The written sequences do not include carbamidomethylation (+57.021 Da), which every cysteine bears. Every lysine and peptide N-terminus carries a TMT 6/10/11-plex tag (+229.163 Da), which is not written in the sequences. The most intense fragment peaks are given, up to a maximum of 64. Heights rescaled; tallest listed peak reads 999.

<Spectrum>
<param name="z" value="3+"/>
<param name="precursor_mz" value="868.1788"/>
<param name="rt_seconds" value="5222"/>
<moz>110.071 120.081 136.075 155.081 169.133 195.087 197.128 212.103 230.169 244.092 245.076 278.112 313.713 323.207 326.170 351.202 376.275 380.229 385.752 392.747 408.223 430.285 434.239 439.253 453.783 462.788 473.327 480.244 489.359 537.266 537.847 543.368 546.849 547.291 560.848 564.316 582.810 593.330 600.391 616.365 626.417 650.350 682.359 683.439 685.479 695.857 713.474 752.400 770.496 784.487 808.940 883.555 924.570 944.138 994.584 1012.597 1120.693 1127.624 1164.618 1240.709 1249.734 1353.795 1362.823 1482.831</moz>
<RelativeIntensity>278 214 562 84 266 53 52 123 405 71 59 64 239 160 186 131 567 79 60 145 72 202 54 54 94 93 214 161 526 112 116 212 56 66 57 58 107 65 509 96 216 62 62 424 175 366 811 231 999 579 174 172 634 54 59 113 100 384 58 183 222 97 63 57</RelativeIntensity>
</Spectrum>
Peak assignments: 770.496 = b6+, 713.474 = b5+, 924.570 = b8+, 784.487 = y5+, 376.275 = y1+, 489.359 = y2+, 600.391 = b4+, 683.439 = y4+, 230.169 = whole tag, 1127.624 = y8+, 110.071 = immonium H, 169.133 = int PV-CO, 313.713 = y3++, 1249.734 = b11+, 626.417 = y3+, 543.368 = b3+, 430.285 = b2+, 326.170 = int PVE, 1240.709 = y9+, 685.479 = a5+, 883.555 = y6+, 480.244 = int PGPVE, 392.747 = y5++, 351.202 = int PGPV, 212.103 = int GPG, 1012.597 = y7+, 1120.693 = b10+, 1353.795 = y10+, 155.081 = int GP, 593.330 = int PGPVEL, 1362.823 = b12+, 245.076 = int DE, 994.584 = y7-H2O+, 564.316 = y8++, 1482.831 = y11+, 439.253 = int PVEL, 195.087 = int GH, 197.128 = int PV
Call: TVLGIGPGPVELIDEVTGHLK
Match confidence: almost certain, 99%
Elemental formula: C113[13C]8H202N26[15N]2O34 | Matched intensity: 74% | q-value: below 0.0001 | Organism: Mus musculus | Precursor neutral mass: 2601.515 Da

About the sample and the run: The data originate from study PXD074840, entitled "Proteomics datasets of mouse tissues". The biological material was derived from Mus musculus. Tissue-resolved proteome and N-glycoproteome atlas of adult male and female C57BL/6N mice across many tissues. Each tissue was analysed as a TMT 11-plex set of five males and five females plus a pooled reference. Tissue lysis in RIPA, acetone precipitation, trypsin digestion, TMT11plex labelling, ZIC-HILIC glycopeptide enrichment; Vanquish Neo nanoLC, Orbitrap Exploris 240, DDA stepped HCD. Cleaved with trypsin. Mass spectrometer Orbitrap Exploris 240, fragmentation HCD.